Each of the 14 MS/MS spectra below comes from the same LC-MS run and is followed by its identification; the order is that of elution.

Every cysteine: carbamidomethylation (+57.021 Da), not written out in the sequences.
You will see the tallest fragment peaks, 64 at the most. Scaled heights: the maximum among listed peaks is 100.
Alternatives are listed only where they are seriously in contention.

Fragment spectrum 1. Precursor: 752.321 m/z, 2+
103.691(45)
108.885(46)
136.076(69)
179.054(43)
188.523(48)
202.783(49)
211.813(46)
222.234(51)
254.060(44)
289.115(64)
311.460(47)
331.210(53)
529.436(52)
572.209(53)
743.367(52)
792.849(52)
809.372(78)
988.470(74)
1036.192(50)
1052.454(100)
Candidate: SSNYNETM[+15.9949]ETGVR
Estimated confidence: highly likely, 90%
Bonds covered: 4 of 12
Matched peaks:
m/z 136.076: imm Y
m/z 289.115: b3
m/z 331.210: y3
m/z 809.372: y7
m/z 988.470: y9-CH4SO
m/z 1052.454: y9

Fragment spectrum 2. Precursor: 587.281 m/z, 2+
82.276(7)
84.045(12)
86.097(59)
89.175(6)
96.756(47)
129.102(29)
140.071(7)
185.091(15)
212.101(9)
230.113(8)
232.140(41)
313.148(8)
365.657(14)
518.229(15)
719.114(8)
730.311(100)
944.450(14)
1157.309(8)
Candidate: QTTLPDNGDGR
Estimated confidence: highly likely, 90%
Bonds covered: 4 of 10
Matched peaks:
m/z 84.045: imm Q-NH3
m/z 86.097: imm L/I
m/z 212.101: b2-H2O
m/z 230.113: b2
m/z 232.140: y2
m/z 313.148: b3-H2O
m/z 365.657: y7 2+
m/z 518.229: y5
m/z 730.311: y7
m/z 944.450: y9

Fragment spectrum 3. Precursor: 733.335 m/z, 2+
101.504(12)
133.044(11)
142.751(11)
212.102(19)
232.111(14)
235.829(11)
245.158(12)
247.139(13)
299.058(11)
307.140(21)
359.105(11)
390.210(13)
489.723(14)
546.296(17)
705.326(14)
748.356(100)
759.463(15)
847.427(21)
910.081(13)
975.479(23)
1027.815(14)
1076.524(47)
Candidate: GTACTQVSDGVQSR
Estimated confidence: highly likely, 90%
Bonds covered: 6 of 13
Matched peaks:
m/z 133.044: imm C(cam)
m/z 212.102: b3-H2O
m/z 390.210: y3
m/z 546.296: y5
m/z 748.356: y7
m/z 847.427: y8
m/z 975.479: y9
m/z 1076.524: y10

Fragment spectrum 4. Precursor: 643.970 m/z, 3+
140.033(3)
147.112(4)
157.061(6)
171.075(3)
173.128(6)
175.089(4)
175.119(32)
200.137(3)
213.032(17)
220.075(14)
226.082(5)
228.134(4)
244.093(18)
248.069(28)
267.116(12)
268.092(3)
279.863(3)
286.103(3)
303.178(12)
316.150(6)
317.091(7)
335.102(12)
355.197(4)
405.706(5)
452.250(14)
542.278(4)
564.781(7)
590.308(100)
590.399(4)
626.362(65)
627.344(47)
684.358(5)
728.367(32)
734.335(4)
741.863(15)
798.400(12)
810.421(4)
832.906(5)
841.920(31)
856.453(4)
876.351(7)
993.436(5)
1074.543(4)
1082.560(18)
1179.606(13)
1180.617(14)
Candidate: SCSLDSTPPEKPAQEQR
Estimated confidence: almost certain, 99%
Bonds covered: 10 of 16
Matched peaks:
m/z 175.119: y1
m/z 220.075: a2
m/z 248.069: b2
m/z 303.178: y2
m/z 316.150: int SLD
m/z 317.091: b3-H2O
m/z 335.102: b3
m/z 355.197: int PEK
m/z 452.250: int PPEK
m/z 590.308: y10 2+
m/z 684.358: y12 2+
m/z 728.367: y6
m/z 741.863: y13 2+
m/z 798.400: y14 2+
m/z 832.906: y15-H2O 2+
m/z 841.920: y15 2+
m/z 856.453: y7
m/z 1082.560: y9
m/z 1179.606: y10
m/z 1180.617: y10 13C

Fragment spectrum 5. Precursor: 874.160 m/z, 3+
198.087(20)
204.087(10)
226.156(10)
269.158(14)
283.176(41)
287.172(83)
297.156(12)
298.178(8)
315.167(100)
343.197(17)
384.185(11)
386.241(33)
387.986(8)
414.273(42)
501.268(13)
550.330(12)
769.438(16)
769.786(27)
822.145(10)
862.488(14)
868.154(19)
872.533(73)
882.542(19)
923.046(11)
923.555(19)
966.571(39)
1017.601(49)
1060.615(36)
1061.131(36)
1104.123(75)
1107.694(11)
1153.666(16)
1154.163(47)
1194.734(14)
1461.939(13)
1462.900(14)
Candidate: ASGVVSSTSTPGKPAVSPKPAATKPVAK
Estimated confidence: highly likely, 90%
Bonds covered: 9 of 27
Matched peaks:
m/z 198.087: b3-H2O
m/z 226.156: int KP
m/z 283.176: int PGK
m/z 287.172: a4
m/z 297.156: b4-H2O
m/z 315.167: b4
m/z 343.197: int SGVV
m/z 414.273: y4
m/z 501.268: b6
m/z 868.154: prec-H2O 3+
m/z 872.533: y18 2+
m/z 882.542: y9
m/z 923.046: y19 2+
m/z 923.555: y19 2+ 13C
m/z 966.571: y20 2+
m/z 1060.615: y22 2+
m/z 1104.123: b24 2+
m/z 1107.694: y11
m/z 1153.666: y24 2+
m/z 1194.734: y12

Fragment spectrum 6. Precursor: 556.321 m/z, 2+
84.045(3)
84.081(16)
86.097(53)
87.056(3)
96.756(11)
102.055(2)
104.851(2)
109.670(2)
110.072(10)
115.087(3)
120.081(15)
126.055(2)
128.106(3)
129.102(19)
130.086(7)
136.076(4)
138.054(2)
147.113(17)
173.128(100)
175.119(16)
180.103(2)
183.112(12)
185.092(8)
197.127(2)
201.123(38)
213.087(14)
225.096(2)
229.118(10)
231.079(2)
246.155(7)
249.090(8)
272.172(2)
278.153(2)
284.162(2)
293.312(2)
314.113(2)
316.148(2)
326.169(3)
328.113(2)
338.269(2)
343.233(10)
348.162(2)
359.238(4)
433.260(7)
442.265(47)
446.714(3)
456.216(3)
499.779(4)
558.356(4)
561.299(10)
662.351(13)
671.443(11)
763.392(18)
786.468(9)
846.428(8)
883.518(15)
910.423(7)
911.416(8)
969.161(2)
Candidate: IDPDLSKPVK
Estimated confidence: almost certain, 99%
Bonds covered: 7 of 9
Matched peaks:
m/z 84.081: imm K-NH3
m/z 86.097: imm L/I
m/z 129.102: y1-H2O
m/z 130.086: y1-NH3
m/z 147.113: y1
m/z 201.123: a2
m/z 229.118: b2
m/z 316.148: int DLS
m/z 326.169: b3
m/z 328.113: int DPD
m/z 343.233: y3
m/z 433.260: y8-H2O 2+
m/z 442.265: y8 2+
m/z 499.779: y9 2+
m/z 558.356: y5
m/z 671.443: y6
m/z 786.468: y7
m/z 883.518: y8
Probably co-isolated: SIM[+15.9949]TTSDIAR, charge 2, m/z 555.78; its peaks: y1 175.119, y2 246.155, y3 359.238, y5 561.299, y7 763.392, y8 910.423

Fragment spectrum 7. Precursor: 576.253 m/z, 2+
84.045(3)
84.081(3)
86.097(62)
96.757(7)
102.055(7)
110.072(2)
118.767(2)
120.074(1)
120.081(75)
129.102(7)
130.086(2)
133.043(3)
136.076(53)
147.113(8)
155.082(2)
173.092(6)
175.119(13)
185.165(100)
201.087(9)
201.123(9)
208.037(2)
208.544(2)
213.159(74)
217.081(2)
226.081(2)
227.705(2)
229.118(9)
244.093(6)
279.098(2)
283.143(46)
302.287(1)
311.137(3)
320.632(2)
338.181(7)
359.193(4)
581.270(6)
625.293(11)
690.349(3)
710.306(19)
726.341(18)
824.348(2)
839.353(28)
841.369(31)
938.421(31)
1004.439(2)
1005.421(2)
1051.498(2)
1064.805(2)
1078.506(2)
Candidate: FYDTGYTER
Estimated confidence: almost certain, 99%
Bonds covered: 5 of 8
Matched peaks:
m/z 84.045: imm E-H2O
m/z 102.055: imm E
m/z 120.081: imm F
m/z 136.076: imm Y
m/z 175.119: y1
m/z 283.143: a2
m/z 311.137: b2
m/z 625.293: y5
m/z 726.341: y6
m/z 824.348: y7-NH3
m/z 841.369: y7
m/z 1004.439: y8

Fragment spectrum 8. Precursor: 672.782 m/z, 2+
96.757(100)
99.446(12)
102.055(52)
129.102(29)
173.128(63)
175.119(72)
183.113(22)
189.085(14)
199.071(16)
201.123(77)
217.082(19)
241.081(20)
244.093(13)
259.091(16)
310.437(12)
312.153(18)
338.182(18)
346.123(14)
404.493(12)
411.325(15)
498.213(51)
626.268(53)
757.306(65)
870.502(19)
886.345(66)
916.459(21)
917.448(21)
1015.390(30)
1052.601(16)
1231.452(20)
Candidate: LSEEEMQCYR
Estimated confidence: almost certain, 99%
Bonds covered: 9 of 9
Matched peaks:
m/z 102.055: imm E
m/z 173.128: a2
m/z 175.119: y1
m/z 183.113: b2-H2O
m/z 189.085: int SE-CO
m/z 199.071: int SE-H2O
m/z 201.123: b2
m/z 217.082: int SE
m/z 241.081: int EE-H2O
m/z 259.091: int EE
m/z 312.153: b3-H2O
m/z 338.182: y2
m/z 346.123: int SEE
m/z 498.213: y3
m/z 626.268: y4
m/z 757.306: y5
m/z 886.345: y6
m/z 1015.390: y7
m/z 1231.452: y9

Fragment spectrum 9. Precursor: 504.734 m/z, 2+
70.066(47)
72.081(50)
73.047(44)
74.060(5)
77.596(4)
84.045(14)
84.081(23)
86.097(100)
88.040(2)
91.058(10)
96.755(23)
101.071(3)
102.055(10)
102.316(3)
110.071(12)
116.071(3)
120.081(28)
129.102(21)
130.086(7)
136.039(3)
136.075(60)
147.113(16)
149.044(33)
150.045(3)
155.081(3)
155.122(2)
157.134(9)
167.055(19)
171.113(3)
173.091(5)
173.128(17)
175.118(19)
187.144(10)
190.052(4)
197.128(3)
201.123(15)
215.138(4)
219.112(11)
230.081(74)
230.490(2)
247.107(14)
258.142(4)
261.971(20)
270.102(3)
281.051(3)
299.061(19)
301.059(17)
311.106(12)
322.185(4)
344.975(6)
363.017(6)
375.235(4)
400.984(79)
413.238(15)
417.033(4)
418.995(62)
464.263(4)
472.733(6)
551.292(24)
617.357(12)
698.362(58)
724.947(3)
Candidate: YM[+15.9949]FSAAFR
Estimated confidence: almost certain, 99%
Bonds covered: 5 of 7
Matched peaks:
m/z 120.081: imm F
m/z 136.075: imm Y
m/z 175.118: y1
m/z 247.107: b2-CH4SO
m/z 311.106: b2
m/z 322.185: y2
m/z 464.263: y4
m/z 472.733: prec-CH4SO 2+
m/z 551.292: y5
m/z 698.362: y6

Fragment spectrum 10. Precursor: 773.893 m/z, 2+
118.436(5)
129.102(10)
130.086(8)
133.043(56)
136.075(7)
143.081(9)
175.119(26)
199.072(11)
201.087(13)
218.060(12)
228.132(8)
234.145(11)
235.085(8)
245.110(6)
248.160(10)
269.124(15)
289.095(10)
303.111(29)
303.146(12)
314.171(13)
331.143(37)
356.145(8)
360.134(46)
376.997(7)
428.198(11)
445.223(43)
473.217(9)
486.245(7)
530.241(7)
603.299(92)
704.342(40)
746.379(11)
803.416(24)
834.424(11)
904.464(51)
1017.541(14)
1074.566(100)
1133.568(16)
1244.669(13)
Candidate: AACGIGITVTPEETK
Estimated confidence: almost certain, 99%
Bonds covered: 10 of 14
Matched peaks:
m/z 129.102: y1-H2O
m/z 130.086: y1-NH3
m/z 133.043: imm C(cam)
m/z 143.081: b2
m/z 218.060: int CG
m/z 228.132: int GIG
m/z 248.160: y2
m/z 289.095: int ACG
m/z 303.111: b3
m/z 331.143: int CGI
m/z 356.145: int PEE
m/z 360.134: b4
m/z 445.223: a5
m/z 473.217: b5
m/z 530.241: b6
m/z 603.299: y5
m/z 704.342: y6
m/z 803.416: y7
m/z 904.464: y8
m/z 1017.541: y9
m/z 1074.566: y10
m/z 1244.669: y12

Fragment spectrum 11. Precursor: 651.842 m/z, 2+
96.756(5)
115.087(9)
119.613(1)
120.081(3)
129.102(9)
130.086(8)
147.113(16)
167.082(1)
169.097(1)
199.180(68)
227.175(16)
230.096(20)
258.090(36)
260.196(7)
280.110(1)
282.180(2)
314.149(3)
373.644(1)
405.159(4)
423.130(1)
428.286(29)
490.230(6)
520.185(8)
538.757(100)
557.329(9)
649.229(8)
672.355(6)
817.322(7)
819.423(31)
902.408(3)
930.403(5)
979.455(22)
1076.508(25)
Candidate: IIPCFDEPALK
Estimated confidence: almost certain, 99%
Bonds covered: 8 of 10
Matched peaks:
m/z 120.081: imm F
m/z 129.102: y1-H2O
m/z 130.086: y1-NH3
m/z 147.113: y1
m/z 169.097: int PA
m/z 199.180: a2
m/z 227.175: b2
m/z 230.096: int PC-CO
m/z 258.090: int PC
m/z 260.196: y2
m/z 282.180: int PAL
m/z 405.159: int PCF
m/z 423.130: int CFD
m/z 428.286: y4
m/z 490.230: y8 2+
m/z 520.185: int PCFD
m/z 538.757: y9 2+
m/z 557.329: y5
m/z 649.229: int PCFDE
m/z 672.355: y6
m/z 819.423: y7
m/z 979.455: y8
m/z 1076.508: y9

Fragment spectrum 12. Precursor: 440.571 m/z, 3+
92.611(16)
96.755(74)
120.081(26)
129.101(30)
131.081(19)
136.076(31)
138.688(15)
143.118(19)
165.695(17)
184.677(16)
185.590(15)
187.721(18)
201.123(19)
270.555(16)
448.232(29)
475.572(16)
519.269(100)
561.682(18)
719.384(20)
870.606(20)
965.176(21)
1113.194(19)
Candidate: SADITLSIACLR
Estimated confidence: highly likely, 90%
Bonds covered: 3 of 11
Matched peaks:
m/z 131.081: a2
m/z 448.232: y3
m/z 519.269: y4
m/z 719.384: y6

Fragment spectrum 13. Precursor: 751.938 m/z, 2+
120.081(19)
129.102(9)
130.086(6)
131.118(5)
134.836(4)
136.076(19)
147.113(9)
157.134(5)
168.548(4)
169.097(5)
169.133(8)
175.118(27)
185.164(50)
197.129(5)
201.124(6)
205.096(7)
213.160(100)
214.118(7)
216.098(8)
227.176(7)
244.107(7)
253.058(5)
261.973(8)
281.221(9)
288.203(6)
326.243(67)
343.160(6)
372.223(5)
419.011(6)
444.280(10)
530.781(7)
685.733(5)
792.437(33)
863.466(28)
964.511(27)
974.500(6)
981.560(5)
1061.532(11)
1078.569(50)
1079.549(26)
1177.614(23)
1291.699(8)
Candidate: VLLVNTAGSFNVIR
Estimated confidence: almost certain, 99%
Bonds covered: 8 of 13
Matched peaks:
m/z 120.081: imm F
m/z 175.118: y1
m/z 185.164: a2
m/z 213.160: b2
m/z 214.118: int VN
m/z 216.098: int NT
m/z 227.176: int LL
m/z 288.203: y2
m/z 326.243: b3
m/z 530.781: y10-H2O 2+
m/z 792.437: y7
m/z 863.466: y8
m/z 964.511: y9
m/z 1061.532: y10-NH3
m/z 1078.569: y10
m/z 1177.614: y11

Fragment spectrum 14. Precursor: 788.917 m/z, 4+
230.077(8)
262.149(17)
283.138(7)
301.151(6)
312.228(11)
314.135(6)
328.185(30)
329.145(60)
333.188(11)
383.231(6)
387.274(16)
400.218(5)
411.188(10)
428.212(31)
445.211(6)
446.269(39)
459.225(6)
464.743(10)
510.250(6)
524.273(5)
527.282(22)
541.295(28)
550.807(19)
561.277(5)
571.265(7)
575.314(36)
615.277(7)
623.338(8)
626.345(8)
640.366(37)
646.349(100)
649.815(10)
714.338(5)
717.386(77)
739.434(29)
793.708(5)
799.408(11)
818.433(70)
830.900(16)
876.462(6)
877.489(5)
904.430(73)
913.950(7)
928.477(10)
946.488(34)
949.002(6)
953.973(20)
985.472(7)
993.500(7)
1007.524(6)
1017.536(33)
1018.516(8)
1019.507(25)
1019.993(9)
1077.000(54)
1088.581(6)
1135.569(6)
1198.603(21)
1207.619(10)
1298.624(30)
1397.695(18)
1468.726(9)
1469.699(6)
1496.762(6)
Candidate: VIVNDVVPESVSALKNDGAEVAQTAAELASR
Estimated confidence: highly likely, 90%
Bonds covered: 14 of 30
Matched peaks:
m/z 230.077: int ND
m/z 262.149: y2
m/z 283.138: int AQT-H2O
m/z 301.151: int AQT
m/z 312.228: b3
m/z 314.135: int PES
m/z 329.145: int VND
m/z 333.188: y3
m/z 400.218: int VAQT
m/z 428.212: int VNDV
m/z 446.269: y4
m/z 464.743: y9-H2O 2+
m/z 524.273: b5-NH3
m/z 541.295: b5
m/z 575.314: y5
m/z 623.338: b6-NH3
m/z 640.366: b6
m/z 646.349: y6
m/z 717.386: y7
m/z 739.434: b7
m/z 818.433: y8
m/z 913.950: y18-NH3 2+
m/z 928.477: y9-H2O
m/z 946.488: y9
m/z 949.002: y19-H2O 2+
m/z 1017.536: y10
m/z 1018.516: y30 3+
m/z 1198.603: y24-H2O 2+
m/z 1207.619: y24 2+

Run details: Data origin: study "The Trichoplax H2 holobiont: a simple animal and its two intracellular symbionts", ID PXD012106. Organism(s): Trichoplax sp. H2. Conditions of this sample: material: whole animals. The digest was prepared with trypsin. The peptide ions were fragmented by HCD; the mass spectrometer was Q Exactive.